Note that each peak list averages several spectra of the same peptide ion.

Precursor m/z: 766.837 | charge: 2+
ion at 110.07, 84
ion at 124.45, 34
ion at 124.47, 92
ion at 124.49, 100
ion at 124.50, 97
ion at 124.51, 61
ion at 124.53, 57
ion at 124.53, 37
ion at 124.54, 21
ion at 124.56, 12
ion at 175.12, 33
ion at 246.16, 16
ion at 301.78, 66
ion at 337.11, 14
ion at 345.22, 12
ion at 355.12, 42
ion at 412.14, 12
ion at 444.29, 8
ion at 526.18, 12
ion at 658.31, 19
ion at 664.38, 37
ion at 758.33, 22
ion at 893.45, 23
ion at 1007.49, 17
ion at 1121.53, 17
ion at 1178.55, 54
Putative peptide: C[Carbamidomethyl]GHGNNGGDGYVVAR
P(correct): 0.99
Formula: C61H93N23O22S | Share of listed intensity explained: 42% | Bonds covered: 10 of 14 | Protein match: Bifunctional NAD(P)H-hydrate repair enzyme Nnr (nnr, P31806) | Organism: Escherichia coli | Order taken from the database: C1-G2, G7-D9, G10-Y11
Marked peaks:
110.07	imm(H)
175.12	y1
246.16	y2
337.11	b3-H2O
345.22	y3
355.12	b3
412.14	b4
444.29	y4
526.18	b5
658.31	y13(2+)
664.38	y6
758.33	precursor-NH3(2+)
893.45	y9
1007.49	y10
1121.53	y11
1178.55	y12

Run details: Species sampled: Escherichia coli. Fragmentation was carried out by HCD.